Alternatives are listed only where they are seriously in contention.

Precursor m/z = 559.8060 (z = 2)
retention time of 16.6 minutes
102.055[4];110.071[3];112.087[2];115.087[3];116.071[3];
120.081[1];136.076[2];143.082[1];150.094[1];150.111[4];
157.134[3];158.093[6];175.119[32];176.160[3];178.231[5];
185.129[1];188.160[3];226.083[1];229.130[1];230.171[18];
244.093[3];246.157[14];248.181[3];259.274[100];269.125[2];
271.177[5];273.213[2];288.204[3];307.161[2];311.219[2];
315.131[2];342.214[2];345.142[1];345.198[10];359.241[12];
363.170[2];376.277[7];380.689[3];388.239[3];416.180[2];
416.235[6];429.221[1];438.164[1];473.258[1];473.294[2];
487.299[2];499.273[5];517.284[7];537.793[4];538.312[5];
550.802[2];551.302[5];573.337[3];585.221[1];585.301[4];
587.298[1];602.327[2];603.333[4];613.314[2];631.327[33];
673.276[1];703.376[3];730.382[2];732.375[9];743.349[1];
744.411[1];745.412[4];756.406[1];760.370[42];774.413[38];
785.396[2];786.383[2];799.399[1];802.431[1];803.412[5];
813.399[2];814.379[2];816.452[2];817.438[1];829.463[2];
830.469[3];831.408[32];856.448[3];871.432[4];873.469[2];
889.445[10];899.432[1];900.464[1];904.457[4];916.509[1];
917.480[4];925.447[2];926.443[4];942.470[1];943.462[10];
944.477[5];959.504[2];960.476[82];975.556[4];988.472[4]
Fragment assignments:
  175.12 y1 +R
  288.20 y2 +I
  359.24 y3 +A
  602.33 y5 +NE
  703.38 y6 +T
  774.41 y7 +A
  345.20 b1 +(tmt)-D
  416.24 b2 +A
  517.28 b3 +T
  631.33 b4 +N
  760.37 b5 +E
  831.41 b6 +A
  158.09 y1-NH3
  271.18 y2-NH3
  342.21 y3-NH3
  585.30 y5-NH3
  756.41 y7-H2O
  499.27 b3-H2O
  613.31 b4-H2O
  743.35 b5-NH3
  813.40 b6-H2O
  814.38 b6-NH3
  388.24 a2
  603.33 a4
  732.38 a5
  803.41 a6
  550.80 prec-H2O 2+
  315.13 int(NEA)
  345.14 int(TNE)
  416.18 int(ATNE)
  102.06 immonium E
  112.09 immonium R-NH3
  230.17 tag ion
Potential peptides: {"(tmt)-DATNEAIR": 0.99}
Modifications: a TMT 6/10/11-plex tag on the N-terminus
Formula: C43[13C]4H80N13[15N]O17
Protein match: Tryptophan synthase beta chain (trpB, P07600)
Precursor neutral mass: 1117.597 Da

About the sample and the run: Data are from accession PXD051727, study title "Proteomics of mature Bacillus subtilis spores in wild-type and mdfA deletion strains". The sample was sourced from Bacillus subtilis PY79. Sample conditions: strain: PY79; material: mature spores; extract: high pH reversed-phase peptide fraction; fraction: 1. Proteins were proteolysed with trypsin. Source instrument: Orbitrap Fusion.